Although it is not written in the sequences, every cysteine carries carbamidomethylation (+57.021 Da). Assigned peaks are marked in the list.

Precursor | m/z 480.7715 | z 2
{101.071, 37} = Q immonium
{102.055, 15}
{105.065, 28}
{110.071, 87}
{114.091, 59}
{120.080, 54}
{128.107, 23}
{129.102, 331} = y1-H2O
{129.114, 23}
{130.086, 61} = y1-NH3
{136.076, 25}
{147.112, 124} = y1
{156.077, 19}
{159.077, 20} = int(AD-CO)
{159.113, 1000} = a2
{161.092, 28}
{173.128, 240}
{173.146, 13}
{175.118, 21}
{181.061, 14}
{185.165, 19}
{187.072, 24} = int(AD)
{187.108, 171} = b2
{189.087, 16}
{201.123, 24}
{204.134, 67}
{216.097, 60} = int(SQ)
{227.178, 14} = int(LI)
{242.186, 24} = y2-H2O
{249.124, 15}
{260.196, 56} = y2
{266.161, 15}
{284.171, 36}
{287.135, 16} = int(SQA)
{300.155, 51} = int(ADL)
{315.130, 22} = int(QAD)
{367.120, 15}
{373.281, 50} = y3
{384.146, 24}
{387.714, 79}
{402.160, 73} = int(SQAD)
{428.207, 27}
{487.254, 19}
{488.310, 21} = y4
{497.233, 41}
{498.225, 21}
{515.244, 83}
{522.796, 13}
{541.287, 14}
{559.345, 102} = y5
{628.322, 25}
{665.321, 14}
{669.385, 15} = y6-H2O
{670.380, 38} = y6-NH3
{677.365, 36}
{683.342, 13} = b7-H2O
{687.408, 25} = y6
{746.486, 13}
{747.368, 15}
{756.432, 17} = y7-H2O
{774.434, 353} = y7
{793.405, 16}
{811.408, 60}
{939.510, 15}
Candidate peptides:
1) SVSQADLIK 99%
PTMs: none
Elemental formula: C41H73N11O15
Calculated mass: 959.5288 Da
Precursor error: -0.3 ppm
Explained intensity: 66%
Cleavages seen: 7 of 8
Order taken from the database: S1-V2

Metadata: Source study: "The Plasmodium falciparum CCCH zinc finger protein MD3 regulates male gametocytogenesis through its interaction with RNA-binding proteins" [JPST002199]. The study asks how the CCCH zinc finger protein MD3 controls male gametocyte development in Plasmodium falciparum. Proximity labelling (BioID) of MD3 in gametocytes, followed by mass spectrometry of the biotinylated proteins, was used to map its interaction network. Conditions of this sample: organism: Plasmodium falciparum. Digest: trypsin. How were the ions fragmented? By HCD.